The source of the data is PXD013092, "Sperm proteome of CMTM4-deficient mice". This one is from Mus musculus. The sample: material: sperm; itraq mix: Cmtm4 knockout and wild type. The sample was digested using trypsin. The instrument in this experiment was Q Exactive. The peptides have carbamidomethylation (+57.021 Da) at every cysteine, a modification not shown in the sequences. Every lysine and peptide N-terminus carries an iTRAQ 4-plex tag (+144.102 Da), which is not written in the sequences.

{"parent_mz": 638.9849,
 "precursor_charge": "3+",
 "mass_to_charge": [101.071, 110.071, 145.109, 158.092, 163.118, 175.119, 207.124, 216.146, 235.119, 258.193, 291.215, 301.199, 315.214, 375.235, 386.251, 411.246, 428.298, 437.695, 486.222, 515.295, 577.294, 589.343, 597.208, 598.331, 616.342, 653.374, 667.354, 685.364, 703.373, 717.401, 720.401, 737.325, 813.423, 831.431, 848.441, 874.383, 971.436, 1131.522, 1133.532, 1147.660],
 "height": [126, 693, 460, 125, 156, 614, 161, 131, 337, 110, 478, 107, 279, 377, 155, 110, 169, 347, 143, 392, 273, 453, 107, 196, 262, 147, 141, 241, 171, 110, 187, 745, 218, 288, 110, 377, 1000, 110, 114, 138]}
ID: LQETSQLPHCSDVTR (secure, 99%)
Theoretical neutral mass: 1913.9387 Da; Precursor error: -3.0 ppm; Intensity explained: 73%; Bonds covered: 12 of 14; Protein's organism: Mus musculus; Measured neutral mass: 1913.933 Da
Assignments:
101.071: immonium Q
110.071: immonium H
145.109: whole tag
158.092: y1-NH3
175.119: y1
207.124: int. PH-CO
235.119: int. PH
258.193: b1
375.235: y3
386.251: b2
437.695: y7²⁺
486.222: y8²⁺
515.295: b3
577.294: y5
597.208: int. PHCSD
598.331: b4-H2O
616.342: b4
685.364: b5-H2O
703.373: b5
737.325: y6
813.423: b6-H2O
831.431: b6
874.383: y7
971.436: y8